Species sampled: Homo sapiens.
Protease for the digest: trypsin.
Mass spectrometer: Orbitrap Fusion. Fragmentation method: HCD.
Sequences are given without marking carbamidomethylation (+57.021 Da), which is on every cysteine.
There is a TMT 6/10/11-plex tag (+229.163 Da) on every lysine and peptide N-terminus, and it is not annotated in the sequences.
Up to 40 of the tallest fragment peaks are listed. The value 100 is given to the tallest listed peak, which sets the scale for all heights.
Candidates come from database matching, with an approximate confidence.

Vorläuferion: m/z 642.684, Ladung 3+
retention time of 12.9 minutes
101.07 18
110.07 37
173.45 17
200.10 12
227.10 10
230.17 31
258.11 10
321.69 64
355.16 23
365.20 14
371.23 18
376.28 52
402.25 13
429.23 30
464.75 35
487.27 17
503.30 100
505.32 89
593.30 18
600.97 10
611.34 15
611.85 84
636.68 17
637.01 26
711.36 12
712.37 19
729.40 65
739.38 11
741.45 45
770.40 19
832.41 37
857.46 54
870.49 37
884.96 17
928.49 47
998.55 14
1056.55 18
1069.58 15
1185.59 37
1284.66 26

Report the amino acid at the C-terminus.
It is lysine (K).

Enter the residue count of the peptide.
Residue count: 13.

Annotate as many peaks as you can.
376.28 [y1+] | 505.32 [y2+] | 321.69 [y3++] | 741.45 [y4+] | 371.23 [y4++] | 870.49 [y5+] | 998.55 [y6+] | 1069.58 [y7+] | 712.37 [y10++] | 402.25 [b2+] | 503.30 [b3+] | 729.40 [b5+] | 857.46 [b6+] | 928.49 [b7+] | 1056.55 [b8+] | 1185.59 [b9+] | 1284.66 [b10+] | 711.36 [b11++] | 636.68 [parent-H2O+++] | 637.01 [parent-NH3+++] | 200.10 [QA internal] | 227.10 [PQ[Deamidated] internal] | 258.11 [Q[Deamidated]Q internal] | 355.16 [PQ[Deamidated]Q internal] | 101.07 [immonium Q] | 110.07 [immonium H] | 230.17 [whole tag]

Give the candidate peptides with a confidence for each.
TATPQ[Deamidated]QAQEVHEK, probable, 95%

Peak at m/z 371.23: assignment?
Ion: y4++. m/z: 371.23. Corresponds to the last 4 residues (VHEK), charge 2+.

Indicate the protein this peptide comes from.
Triosephosphate isomerase (TPI1, P60174), residues 176 to 188.

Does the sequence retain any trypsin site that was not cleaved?
No missed sites.

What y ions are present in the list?
y1, y2, y3, y4, y5, y6, y7 and y10.